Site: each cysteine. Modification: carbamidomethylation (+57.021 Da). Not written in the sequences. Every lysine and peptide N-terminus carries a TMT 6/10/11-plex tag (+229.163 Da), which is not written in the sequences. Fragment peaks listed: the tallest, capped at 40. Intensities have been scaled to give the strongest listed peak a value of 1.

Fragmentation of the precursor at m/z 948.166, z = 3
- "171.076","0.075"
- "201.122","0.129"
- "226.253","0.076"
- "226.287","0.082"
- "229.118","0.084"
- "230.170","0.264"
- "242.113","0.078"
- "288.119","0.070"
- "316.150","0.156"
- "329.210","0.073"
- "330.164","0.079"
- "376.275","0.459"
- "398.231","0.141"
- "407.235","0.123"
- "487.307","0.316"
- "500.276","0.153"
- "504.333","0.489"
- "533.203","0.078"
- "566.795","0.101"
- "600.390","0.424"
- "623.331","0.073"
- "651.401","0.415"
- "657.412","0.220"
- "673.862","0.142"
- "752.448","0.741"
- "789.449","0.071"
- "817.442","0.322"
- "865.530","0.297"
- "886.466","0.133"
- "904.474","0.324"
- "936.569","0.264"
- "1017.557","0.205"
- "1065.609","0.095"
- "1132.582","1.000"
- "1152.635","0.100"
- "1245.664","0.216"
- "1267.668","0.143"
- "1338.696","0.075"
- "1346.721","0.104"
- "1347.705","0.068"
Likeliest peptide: GSLLGCSIDITSAADSEAITFQK 0.99
Calculated monoisotopic mass: 2841.4836 Da; Share of listed intensity explained: 85%; Measured neutral mass: 2841.476 Da
Peak assignments:
- 376.275: y1 +K
- 504.333: y2 +Q
- 651.401: y3 +F
- 752.448: y4 +T
- 865.530: y5 +I
- 936.569: y6 +A
- 1065.609: y7 +E
- 1152.635: y8 +S
- 1267.668: y9 +D
- 1338.696: y10 +A
- 487.307: b3 +GSL
- 600.390: b4 +L
- 657.412: b5 +G
- 817.442: b6 +C
- 904.474: b7 +S
- 1017.557: b8 +I
- 1132.582: b9 +D
- 1245.664: b10 +I
- 1346.721: b11 +T
- 886.466: b7-H2O
- 789.449: a6
- 201.122: internal SL
- 229.118: internal ID
- 288.119: internal SEA
- 316.150: internal SID
- 330.164: internal DIT
- 230.170: intact tag

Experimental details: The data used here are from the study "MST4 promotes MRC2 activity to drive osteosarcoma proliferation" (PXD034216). The sample analysed here came from Homo sapiens. Conditions of this sample: strain: SaOS-2; material: osteosarcoma cells; tmt mix: MST4 overexpression and empty vector control, three replicates each. The proteins underwent trypsin digestion. Spectra were acquired by HCD fragmentation; the instrument was Orbitrap Fusion.